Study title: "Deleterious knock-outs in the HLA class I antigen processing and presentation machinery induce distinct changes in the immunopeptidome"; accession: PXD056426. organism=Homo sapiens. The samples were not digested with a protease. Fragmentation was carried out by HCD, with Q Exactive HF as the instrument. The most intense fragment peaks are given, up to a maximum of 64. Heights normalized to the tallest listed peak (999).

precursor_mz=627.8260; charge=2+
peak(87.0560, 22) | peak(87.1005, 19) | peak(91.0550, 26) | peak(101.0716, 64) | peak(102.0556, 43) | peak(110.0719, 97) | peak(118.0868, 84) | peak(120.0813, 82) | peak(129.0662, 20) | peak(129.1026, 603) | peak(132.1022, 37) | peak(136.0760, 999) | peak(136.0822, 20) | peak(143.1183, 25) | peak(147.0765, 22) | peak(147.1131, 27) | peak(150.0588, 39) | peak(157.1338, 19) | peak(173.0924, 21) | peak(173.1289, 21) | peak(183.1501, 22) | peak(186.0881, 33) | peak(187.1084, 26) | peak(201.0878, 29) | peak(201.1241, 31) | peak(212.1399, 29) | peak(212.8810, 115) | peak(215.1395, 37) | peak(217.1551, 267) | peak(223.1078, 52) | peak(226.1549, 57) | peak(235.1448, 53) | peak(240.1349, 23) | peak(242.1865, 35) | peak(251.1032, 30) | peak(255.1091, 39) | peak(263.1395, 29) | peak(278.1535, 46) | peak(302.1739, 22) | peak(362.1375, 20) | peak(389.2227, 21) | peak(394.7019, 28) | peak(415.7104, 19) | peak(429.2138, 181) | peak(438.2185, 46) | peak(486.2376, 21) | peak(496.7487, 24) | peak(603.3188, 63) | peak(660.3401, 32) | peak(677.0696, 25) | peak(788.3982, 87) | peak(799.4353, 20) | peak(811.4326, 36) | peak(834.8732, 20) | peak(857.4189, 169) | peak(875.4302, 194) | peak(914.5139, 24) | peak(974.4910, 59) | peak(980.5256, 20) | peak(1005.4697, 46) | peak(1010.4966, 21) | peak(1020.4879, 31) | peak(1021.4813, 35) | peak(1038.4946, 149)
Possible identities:
1. KIM[Oxidation]DVGQSYVV 99%
Modified residues: oxidation on M3
Mass error: +3.9 ppm
Explained intensity: 60%
Backbone bonds with an ion: 8 of 10
Protein: 6-phosphofructo-2-kinase/fructose-2,6-bisphosphatase 4 (PFKFB4, Q16877)
Protein positions: 217-227
Precursor neutral mass: 1253.637 Da
Residues whose order the peaks leave open: K1-I2, D4-V5
Matched peaks:
immonium Y	136.0760
y2	217.1551
b8	875.4302
b8-H2O 2+	429.2138
b8-H2O	857.4189
b9	1038.4946
b7	788.3982
y1	118.0868
immonium Q	101.0716
b5	603.3188
b9-CH4SO	974.4910
int. YV-CO	235.1448
int. SY-CO	223.1078
b8 2+	438.2185
b8-CH4SO	811.4326
b2	242.1865
int. GQ	186.0881
b6	660.3401
b9-H2O	1020.4879
int. SY	251.1032
int. YV	263.1395
b7 2+	394.7019
b4-H2O	486.2376
a9	1010.4966
b3	389.2227
int. M[Oxidation]DV	362.1375